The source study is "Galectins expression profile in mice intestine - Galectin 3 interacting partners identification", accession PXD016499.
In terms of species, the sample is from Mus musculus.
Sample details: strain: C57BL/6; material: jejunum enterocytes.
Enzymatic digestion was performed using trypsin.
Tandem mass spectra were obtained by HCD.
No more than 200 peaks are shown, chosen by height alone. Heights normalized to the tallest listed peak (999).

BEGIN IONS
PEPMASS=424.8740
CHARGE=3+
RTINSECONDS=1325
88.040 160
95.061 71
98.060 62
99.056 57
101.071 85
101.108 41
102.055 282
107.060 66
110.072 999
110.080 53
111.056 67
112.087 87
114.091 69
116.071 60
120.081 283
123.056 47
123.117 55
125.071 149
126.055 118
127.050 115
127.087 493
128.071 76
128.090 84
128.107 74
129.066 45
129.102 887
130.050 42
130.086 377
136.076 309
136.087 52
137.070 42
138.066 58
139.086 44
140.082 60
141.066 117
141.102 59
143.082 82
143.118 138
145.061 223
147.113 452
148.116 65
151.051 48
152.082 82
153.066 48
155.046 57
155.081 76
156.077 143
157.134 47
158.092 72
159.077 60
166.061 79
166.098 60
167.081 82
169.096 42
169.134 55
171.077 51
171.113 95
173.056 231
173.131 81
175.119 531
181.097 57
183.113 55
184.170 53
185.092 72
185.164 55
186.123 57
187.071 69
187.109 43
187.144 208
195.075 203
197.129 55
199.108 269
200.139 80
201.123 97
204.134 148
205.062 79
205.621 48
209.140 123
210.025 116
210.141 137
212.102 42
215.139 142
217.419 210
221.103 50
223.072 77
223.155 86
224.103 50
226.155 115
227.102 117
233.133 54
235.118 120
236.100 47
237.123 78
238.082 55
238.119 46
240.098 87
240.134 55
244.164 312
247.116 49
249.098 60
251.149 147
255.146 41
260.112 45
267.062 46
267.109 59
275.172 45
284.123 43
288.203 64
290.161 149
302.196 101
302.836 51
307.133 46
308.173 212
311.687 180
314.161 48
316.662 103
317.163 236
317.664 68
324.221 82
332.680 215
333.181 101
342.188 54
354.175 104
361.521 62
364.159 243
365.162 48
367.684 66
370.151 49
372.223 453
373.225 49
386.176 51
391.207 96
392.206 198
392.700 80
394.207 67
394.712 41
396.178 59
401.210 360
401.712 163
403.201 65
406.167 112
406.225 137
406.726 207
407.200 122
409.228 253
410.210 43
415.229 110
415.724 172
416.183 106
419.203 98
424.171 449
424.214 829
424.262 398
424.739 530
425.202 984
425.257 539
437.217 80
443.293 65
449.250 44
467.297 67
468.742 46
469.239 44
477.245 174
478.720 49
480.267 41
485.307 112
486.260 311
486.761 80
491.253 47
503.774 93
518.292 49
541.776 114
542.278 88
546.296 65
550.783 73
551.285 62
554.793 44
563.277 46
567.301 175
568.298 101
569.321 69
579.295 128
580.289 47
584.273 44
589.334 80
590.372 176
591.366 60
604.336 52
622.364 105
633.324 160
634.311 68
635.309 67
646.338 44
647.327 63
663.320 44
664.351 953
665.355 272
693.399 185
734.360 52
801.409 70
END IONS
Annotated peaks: 110.072 imm. H, 664.351 y6, 175.119 y1, 401.210 y7^2+, 486.260 y9^2+, 102.055 imm. E, 665.355 y6 isotope, 409.228 y3, 173.056 b2, 145.061 a2, 332.680 y6^2+, 308.173 int(GIH), 392.206 y3-17, 567.301 y5, 401.712 y7^2+ isotope, 88.040 a1, 579.295 y11^2+, 541.776 y10-18^2+, 333.181 y6^2+ isotope, 419.203 precursor-17^3+, 542.278 y10-18^2+ isotope, 112.087 imm. R-17, 437.217 int(EGIH), 486.761 y9^2+ isotope, 392.700 y7-17^2+, 550.783 y10^2+, 158.092 y1-17, 801.409 y7, 647.327 y6-17, 551.285 y10^2+ isotope, 155.046 b2-18, 646.338 y6-18, 480.267 y4
Proposed sequence: DGEGIHPSAPHR
Estimated probability: 0.99
PTMs: none | Theoretical neutral mass: 1271.6007 Da | Bond coverage: 9 of 11 | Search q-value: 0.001 | Taxon: Mus musculus | Stretches of unproven order: G4-I5, P10-H11